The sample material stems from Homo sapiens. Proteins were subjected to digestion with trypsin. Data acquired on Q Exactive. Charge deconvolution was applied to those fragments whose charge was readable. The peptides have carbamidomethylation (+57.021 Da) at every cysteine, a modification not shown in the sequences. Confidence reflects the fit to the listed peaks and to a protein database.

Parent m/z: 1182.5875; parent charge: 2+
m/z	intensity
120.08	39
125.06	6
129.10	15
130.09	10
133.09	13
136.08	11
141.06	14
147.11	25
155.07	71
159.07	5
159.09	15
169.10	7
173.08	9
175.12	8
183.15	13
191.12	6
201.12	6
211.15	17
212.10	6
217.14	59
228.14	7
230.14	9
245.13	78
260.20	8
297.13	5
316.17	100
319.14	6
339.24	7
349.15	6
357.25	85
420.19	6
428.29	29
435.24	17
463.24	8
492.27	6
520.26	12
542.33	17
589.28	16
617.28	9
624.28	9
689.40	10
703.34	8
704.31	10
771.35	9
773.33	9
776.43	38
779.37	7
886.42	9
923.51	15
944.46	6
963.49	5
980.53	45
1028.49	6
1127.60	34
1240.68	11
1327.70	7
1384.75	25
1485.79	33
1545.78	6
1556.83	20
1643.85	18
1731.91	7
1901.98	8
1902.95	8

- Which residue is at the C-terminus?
  K = lysine.

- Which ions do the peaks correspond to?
  120.08 -> F immonium; 129.10 -> y1-18; 130.09 -> y1-17; 147.11 -> y1; 169.10 -> internal AP; 183.15 -> internal PL-28; 201.12 -> internal SL; 211.15 -> internal PL; 217.14 -> a2; 245.13 -> b2; 260.20 -> y2; 316.17 -> b3; 319.14 -> internal FGN; 339.24 -> y3-18; 349.15 -> internal SFN; 357.25 -> y3; 420.19 -> internal SFNA; 428.29 -> y4; 435.24 -> a4; 463.24 -> b4; 520.26 -> b5; 542.33 -> y5; 617.28 -> b6-17; 689.40 -> y6; 704.31 -> b7-17; 776.43 -> y7; 923.51 -> y8; 963.49 -> y9-17; 980.53 -> y9; 1127.60 -> y10; 1240.68 -> y11; 1327.70 -> y12; 1384.75 -> y13; 1485.79 -> y14; 1556.83 -> y15; 1643.85 -> y16

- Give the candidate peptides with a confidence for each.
  PFAFGNSSATGSLFGFSFNAPLK - 99%

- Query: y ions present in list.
  y1, y2, y3, y4, y5, y6, y7, y8, y9, y10, y11, y12, y13, y14, y15 and y16.

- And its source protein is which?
  RANBP2-like and GRIP domain-containing protein 1 (RGPD1, P0DJD0), residues 1541 to 1563; number of other genes with the same peptide: 4.

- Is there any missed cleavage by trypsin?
  No.